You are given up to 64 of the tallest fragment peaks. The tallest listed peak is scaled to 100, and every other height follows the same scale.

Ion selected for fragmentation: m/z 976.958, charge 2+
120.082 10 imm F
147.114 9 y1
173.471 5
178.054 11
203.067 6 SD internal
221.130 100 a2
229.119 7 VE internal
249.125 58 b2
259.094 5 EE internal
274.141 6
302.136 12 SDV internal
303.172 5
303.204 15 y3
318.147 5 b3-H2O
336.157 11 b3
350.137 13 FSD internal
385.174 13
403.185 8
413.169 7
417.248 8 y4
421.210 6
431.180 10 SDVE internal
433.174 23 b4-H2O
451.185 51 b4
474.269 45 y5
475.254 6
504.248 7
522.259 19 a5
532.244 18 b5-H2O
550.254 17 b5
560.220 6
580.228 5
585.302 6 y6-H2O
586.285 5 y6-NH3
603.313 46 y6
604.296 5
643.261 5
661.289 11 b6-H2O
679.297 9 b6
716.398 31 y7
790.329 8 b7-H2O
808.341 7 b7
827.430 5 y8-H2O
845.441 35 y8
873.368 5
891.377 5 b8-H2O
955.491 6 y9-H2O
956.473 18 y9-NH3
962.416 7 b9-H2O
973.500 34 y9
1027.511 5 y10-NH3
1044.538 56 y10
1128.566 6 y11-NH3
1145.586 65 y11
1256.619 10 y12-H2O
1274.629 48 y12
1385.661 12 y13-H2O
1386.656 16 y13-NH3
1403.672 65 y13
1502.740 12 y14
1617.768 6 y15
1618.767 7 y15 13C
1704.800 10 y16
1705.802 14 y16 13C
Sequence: TFSDVEETAQEIEGNGVK, firm
Modifications: none; Chemical formula: C82H129N21O34; Theoretical neutral mass: 1951.9011 Da; Intensity explained: 91%; Backbone bonds with an ion: 15 of 17; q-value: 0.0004; Measured neutral mass: 1951.901 Da; Residues the ladder does not order: T1-F2, G16-V17

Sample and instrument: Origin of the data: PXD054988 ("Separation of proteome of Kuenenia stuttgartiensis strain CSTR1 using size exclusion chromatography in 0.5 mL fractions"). This sample is of Candidatus Kuenenia stuttgartensis origin. Sample details: run type: fraction series; strain: CSTR1; material: cell extract; extract: size exclusion fraction F18 (0.5 mL); fraction: F18. For digestion, trypsin was used. Recorded with HCD fragmentation (instrument: Orbitrap Fusion).